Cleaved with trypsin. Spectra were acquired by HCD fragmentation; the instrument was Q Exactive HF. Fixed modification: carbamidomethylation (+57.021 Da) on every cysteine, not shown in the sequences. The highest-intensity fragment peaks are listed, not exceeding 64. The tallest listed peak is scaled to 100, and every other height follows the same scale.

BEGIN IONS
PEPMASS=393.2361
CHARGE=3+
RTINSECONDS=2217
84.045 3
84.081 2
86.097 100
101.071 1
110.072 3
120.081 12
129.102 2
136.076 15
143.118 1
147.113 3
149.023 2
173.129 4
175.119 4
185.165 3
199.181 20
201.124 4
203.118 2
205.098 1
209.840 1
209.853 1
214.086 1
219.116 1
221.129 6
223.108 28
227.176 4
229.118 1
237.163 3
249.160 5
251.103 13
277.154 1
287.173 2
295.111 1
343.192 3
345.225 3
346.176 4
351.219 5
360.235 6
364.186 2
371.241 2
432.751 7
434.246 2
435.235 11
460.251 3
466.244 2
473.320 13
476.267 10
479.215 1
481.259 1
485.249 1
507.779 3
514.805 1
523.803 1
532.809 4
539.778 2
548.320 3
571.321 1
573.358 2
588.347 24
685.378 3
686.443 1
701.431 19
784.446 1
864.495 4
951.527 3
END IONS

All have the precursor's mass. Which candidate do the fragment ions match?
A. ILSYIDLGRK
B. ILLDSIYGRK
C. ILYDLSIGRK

A; ILSYIDLGRK.

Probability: 99%
Interpreted peaks: 147.113 = y1+, 360.235 = y3+, 473.320 = y4+, 237.163 = y4++, 588.347 = y5+, 701.431 = y6+, 351.219 = y6++, 864.495 = y7+, 432.751 = y7++, 951.527 = y8+, 476.267 = y8++, 532.809 = y9++, 227.176 = b2+, 129.102 = y1-H2O+, 571.321 = y5-NH3+, 523.803 = y9-H2O++, 199.181 = a2+, 173.129 = internal-LS-CO, 201.124 = internal-LS, 223.108 = internal-SY-CO, 229.118 = internal-ID, 249.160 = internal-YI-CO, 251.103 = internal-SY, 277.154 = internal-YI, 346.176 = internal-LSY-H2O, 364.186 = internal-LSY, 479.215 = internal-SYID, 84.081 = imm K-NH3, 86.097 = imm L/I, 136.076 = imm Y
Probable second peptide in the scan: TFM[+15.9949]VHIPYR/3 at m/z 393.87, with 175.119 = y1+, 435.235 = y3+, 548.320 = y4+, 685.378 = y5+, 784.446 = y6+